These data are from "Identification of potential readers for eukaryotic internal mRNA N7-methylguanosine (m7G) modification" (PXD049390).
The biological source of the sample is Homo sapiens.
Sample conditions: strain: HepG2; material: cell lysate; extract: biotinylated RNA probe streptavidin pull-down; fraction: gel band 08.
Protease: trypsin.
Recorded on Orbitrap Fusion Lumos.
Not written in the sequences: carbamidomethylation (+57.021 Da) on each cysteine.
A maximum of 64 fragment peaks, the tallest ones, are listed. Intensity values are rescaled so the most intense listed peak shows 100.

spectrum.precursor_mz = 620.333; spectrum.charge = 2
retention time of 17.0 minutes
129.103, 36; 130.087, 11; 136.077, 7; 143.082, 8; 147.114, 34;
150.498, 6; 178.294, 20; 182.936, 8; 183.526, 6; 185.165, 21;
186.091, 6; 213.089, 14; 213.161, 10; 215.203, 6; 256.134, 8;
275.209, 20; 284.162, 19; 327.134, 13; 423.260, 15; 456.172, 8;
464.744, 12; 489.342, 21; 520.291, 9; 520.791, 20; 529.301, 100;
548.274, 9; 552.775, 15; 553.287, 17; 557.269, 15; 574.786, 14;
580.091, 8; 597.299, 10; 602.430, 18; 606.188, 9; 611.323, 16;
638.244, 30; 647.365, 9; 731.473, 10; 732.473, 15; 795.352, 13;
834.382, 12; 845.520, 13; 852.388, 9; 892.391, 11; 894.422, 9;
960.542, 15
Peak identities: {"529.301": "y9 2+", "129.103": "y1-H2O", "147.114": "y1", "638.244": "b6", "489.342": "y4", "520.791": "y9-NH3 2+", "275.209": "y2", "602.430": "y5", "611.323": "p-H2O 2+", "960.542": "y8", "423.260": "y7 2+", "213.089": "int(PD)", "327.134": "int(PDN)", "845.520": "y7", "130.087": "y1-NH3", "731.473": "y6", "520.291": "y9-H2O 2+", "852.388": "b8", "456.172": "int(PDNE)"}
Hits:
- [-17.0265]-QAPDNEITIKK (prob. 0.99)
PTMs: cyclisation to pyroglutamate on the N-terminus | Chemical formula: C54H90N14O19 | Share of listed intensity explained: 58% | Bonds covered: 9 of 10 | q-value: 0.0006 | Protein match: Cell growth-regulating nucleolar protein (LYAR, Q9NX58) | Position in protein: 321-331 | Protein's organism: Homo sapiens | Measured neutral mass: 1238.651 Da | Order not shown by the fragments: Q1-A2